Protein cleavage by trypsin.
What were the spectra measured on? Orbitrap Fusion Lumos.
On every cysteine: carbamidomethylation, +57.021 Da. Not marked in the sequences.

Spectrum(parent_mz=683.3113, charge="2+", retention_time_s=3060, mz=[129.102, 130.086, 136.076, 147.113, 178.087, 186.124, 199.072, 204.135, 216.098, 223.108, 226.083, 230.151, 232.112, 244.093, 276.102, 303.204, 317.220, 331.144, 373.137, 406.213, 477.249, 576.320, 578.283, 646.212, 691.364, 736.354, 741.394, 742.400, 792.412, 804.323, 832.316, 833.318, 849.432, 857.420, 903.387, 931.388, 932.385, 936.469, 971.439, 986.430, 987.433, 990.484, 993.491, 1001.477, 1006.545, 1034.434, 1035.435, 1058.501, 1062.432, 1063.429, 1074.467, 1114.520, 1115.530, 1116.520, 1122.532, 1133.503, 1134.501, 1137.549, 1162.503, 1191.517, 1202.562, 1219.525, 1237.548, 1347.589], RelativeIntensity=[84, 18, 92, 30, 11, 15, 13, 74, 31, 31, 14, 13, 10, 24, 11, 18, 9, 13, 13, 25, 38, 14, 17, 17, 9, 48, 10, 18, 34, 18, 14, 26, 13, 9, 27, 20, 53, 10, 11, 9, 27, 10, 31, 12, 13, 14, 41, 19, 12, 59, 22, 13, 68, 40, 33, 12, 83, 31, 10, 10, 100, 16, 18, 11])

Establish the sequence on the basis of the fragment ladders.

Neutral precursor mass: 1364.608 Da, from m/z 683.3113 at charge 2+.

y ions: C-terminus first, starting mass water plus a proton (19.018):
y1 147.113: +128.095 = K
y3 406.213: +259.100 = possibly C(+57.02) + V, or M + Q
y4 477.249: +71.036 = A
y5 576.320: +99.071 = V
y6 736.354: +160.034 = C(+57.02)
y7 849.432: +113.078 = L/I
y8 936.469: +87.037 = S
y9 993.491: +57.022 = G
y10 1122.532: +129.041 = E
Step from the last y ion to MH+: 243.08 = possibly D + Q, or E + N, or G + W

Stepping through the b ions from the N-terminus, beginning from a proton (1.007):
b2 244.093: +243.086 = possibly D + Q, or E + N, or G + W
b3 373.137: +129.044 = E
b ion 1219.525: +846.388 = an open gap
From the final b ion to the full peptide (MH+, water subtracted): 128.08 = K

Result: <243.086>EGSLCVA<259.100>K, incomplete where a mass is shown. L stands for leucine or isoleucine, which have the same mass.

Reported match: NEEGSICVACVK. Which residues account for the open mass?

243.086: NE, 243.086 by calculation
259.100: C[Carbamidomethyl]V, 259.099 by calculation
Total: 1364.606 Da calculated, 1364.608 Da from the precursor.

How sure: 0.99
Ion assignments: 147.11 y(1), 406.21 y(3), 477.25 y(4), 576.32 y(5), 736.35 y(6), 849.43 y(7), 936.47 y(8), 993.49 y(9), 1122.53 y(10), 244.09 b(2), 373.14 b(3), 1219.53 b(11), 129.10 y(1)-H2O, 130.09 y(1)-NH3, 226.08 b(2)-H2O, 216.10 a(2), 1191.52 a(11), 331.14 int(CVA)